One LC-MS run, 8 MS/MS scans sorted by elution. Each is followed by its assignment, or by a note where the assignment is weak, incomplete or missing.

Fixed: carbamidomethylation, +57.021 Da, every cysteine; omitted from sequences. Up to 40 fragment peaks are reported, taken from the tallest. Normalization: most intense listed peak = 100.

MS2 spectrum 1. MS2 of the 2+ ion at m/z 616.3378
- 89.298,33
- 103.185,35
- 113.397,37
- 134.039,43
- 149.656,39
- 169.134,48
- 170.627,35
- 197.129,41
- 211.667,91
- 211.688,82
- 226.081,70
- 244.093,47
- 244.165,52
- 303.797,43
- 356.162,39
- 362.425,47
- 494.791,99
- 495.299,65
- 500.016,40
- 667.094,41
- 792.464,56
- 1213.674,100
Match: ENPVYEKKPK - 90%
Calculated monoisotopic mass: 1230.6608 Da
Matched intensity: 27%
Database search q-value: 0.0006
Residues the ladder does not order: E1-N2, P3-V4, Y5-K8, P9-K10
Fragment matches: 226.081 b2-H2O, 244.093 b2, 244.165 y2, 494.791 y8²⁺, 792.464 y6

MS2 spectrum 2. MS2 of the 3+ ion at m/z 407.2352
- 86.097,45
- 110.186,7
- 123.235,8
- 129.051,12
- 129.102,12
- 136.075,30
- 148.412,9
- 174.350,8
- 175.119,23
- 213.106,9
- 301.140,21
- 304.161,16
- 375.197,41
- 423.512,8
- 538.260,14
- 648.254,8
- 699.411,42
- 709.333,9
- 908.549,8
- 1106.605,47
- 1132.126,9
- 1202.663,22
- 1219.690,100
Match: LLRKGNYAER - 95%
Calculated monoisotopic mass: 1218.6833 Da
Matched intensity: 64%
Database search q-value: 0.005
Residues the ladder does not order: L2-K4, G5-N6
Fragment matches: 86.097 imm(L/I), 136.075 imm(Y), 175.119 y1, 304.161 y2, 375.197 y3, 538.260 y4, 709.333 y6, 1106.605 y9, 1219.690 parent

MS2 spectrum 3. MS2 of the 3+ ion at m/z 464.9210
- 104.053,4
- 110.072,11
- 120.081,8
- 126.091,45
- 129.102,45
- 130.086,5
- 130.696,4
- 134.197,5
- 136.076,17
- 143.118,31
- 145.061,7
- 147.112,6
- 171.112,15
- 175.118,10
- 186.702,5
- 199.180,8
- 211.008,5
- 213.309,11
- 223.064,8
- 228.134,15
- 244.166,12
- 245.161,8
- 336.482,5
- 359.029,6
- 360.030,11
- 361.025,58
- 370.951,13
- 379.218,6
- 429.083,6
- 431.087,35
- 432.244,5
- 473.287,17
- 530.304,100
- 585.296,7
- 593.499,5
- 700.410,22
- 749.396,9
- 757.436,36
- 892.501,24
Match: no reliable match

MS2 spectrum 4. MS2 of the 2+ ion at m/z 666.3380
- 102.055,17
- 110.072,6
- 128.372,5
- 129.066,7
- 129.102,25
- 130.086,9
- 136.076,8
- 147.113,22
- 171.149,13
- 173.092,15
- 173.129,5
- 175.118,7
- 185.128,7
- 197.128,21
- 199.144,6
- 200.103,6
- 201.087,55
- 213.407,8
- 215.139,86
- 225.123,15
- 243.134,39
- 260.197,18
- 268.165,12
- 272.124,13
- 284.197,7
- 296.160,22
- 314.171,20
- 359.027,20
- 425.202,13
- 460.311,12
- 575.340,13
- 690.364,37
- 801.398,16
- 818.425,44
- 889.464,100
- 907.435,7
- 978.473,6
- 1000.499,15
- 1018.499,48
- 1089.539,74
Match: ELAEAQDDSILK - 99%
Calculated monoisotopic mass: 1330.6616 Da
Matched intensity: 84%
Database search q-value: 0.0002
Residues the ladder does not order: E1-L2, S9-I10
Fragment matches: 102.055 a1, 129.102 y1-H2O, 130.086 y1-NH3, 147.113 y1, 173.092 AE-CO internal, 185.128 LA internal, 200.103 AQ internal, 201.087 AE internal, 215.139 a2, 225.123 b2-H2O, 243.134 b2, 260.197 y2, 272.124 AEA internal, 296.160 b3-H2O, 314.171 b3, 425.202 b4-H2O, 460.311 y4, 575.340 y5, 690.364 y6, 801.398 y7-NH3, 818.425 y7, 889.464 y8, 1000.499 y9-H2O, 1018.499 y9, 1089.539 y10

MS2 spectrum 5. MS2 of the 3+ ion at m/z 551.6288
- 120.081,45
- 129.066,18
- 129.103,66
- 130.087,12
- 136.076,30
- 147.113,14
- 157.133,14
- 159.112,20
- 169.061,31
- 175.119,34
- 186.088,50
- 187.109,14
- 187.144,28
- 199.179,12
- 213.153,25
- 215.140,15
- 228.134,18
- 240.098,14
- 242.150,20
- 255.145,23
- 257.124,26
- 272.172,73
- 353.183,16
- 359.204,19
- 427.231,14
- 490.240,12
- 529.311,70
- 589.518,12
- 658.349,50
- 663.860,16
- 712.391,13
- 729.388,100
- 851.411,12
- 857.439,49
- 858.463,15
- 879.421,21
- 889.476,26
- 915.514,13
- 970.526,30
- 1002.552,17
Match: GQAAVQQLQAEGLSPR - 99%
Calculated monoisotopic mass: 1651.8642 Da
Matched intensity: 56%
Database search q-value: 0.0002
Residues the ladder does not order: G1-Q2, A4-V5, G12-L13
Fragment matches: 169.061 b2-NH3, 175.119 y1, 186.088 b2, 228.134 y4-NH3²⁺, 240.098 b3-NH3, 242.150 QL internal, 255.145 y2-NH3, 257.124 b3, 272.172 y2, 359.204 y3, 427.231 b5, 529.311 y5, 658.349 y6, 729.388 y7, 857.439 y8, 970.526 y9

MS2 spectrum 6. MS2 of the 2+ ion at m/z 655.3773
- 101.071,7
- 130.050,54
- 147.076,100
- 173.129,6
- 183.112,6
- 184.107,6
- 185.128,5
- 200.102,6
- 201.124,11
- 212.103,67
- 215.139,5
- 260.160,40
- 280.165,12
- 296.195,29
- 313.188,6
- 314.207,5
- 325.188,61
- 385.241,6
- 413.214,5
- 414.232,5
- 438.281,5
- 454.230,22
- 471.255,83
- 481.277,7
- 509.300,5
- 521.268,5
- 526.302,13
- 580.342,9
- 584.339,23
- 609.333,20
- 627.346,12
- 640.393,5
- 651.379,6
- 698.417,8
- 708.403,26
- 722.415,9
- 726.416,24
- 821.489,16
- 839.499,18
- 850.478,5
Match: KEVNIIELSHK - 60% or another sequence or form - 40%
Fragment matches: 454.230 b4-NH3, 471.255 b4, 584.339 b5, 708.403 y6-H2O, 726.416 y6, 821.489 y7-H2O, 839.499 y7

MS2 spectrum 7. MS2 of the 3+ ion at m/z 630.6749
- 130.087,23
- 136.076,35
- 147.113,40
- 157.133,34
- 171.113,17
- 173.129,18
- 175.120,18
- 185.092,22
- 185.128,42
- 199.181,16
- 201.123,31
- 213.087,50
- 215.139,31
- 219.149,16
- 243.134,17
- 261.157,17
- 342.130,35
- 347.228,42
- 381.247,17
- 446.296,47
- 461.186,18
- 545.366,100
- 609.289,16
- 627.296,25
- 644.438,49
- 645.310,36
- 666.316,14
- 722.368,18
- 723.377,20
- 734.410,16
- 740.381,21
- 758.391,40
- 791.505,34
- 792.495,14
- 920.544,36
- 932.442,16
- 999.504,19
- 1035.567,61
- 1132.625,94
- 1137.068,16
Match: LATTEELPDEFVVVTVK - 99%
Calculated monoisotopic mass: 1889.0034 Da
Matched intensity: 77%
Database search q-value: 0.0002
Residues the ladder does not order: L1-A2, T3-E6, T15-V16
Fragment matches: 130.087 y1-NH3, 147.113 y1, 157.133 a2, 173.129 VT-CO internal, 185.092 PD-CO internal, 185.128 b2, 201.123 VT internal, 213.087 PD internal, 215.139 y4-NH3²⁺, 243.134 EL internal, 342.130 PDE internal, 347.228 y3, 446.296 y4, 461.186 TTEE internal, 545.366 y5, 627.296 b6-H2O, 644.438 y6, 645.310 b6, 740.381 b7-H2O, 758.391 b7, 791.505 y7, 920.544 y8, 1035.567 y9, 1132.625 y10

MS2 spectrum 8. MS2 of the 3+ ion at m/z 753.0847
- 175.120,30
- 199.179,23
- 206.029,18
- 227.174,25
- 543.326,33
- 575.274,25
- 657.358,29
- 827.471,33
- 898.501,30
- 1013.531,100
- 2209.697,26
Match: LLLEVTYEAIVDAGINPASIR - 90%
Calculated monoisotopic mass: 2256.2365 Da
Matched intensity: 81%
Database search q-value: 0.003
Residues the ladder does not order: L3-V11, G14-I15, P17-I20
Fragment matches: 175.120 y1, 199.179 a2, 227.174 b2, 543.326 y5, 657.358 y6, 827.471 y8, 898.501 y9, 1013.531 y10

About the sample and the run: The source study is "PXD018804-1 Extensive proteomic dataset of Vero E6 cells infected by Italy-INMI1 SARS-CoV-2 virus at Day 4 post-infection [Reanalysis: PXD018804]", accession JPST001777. Experimental condition: organism: Chlorocebus sabaeus and SARS-CoV-2; strain: Vero E6 cells; virus isolate Italy-INMI1; material: cells; treatment: SARS-CoV-2 infection; dose: multiplicity of infection 0.01; time: 4 days post-infection. Enzyme: trypsin. The instrument was Q Exactive HF.